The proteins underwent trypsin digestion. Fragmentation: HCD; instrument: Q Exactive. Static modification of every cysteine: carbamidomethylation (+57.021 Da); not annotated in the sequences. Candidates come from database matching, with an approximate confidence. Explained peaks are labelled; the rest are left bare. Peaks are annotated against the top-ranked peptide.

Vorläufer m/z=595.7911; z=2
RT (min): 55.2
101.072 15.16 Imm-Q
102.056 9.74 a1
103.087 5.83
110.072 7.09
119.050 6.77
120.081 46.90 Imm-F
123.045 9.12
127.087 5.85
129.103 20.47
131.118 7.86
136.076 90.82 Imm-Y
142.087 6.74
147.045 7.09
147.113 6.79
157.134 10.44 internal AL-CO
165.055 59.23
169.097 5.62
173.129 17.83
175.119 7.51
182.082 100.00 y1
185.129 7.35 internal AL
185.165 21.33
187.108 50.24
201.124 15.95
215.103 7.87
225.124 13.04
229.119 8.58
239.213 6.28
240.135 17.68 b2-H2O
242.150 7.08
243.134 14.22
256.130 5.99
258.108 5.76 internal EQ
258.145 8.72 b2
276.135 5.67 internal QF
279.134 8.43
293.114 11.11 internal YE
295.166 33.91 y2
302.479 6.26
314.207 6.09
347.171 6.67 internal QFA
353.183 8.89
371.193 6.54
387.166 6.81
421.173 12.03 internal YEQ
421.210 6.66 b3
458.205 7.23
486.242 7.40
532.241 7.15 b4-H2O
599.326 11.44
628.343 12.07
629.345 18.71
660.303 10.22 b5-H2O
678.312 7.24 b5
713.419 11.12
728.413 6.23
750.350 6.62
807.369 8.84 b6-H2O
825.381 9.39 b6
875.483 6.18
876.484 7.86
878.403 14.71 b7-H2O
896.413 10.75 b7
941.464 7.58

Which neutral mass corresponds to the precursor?
Using (m/z − 1.00728) × 2, the mass is 1189.568 Da.

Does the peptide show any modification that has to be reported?
None.

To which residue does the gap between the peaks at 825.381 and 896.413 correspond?
Spacing 71.032 -> alanine (A), residue mass 71.037.

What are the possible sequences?
- EKYEQFALY	0.99

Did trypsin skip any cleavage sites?
1; cleavage was missed after K2.

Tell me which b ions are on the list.
b2, b3, b5, b6 and b7.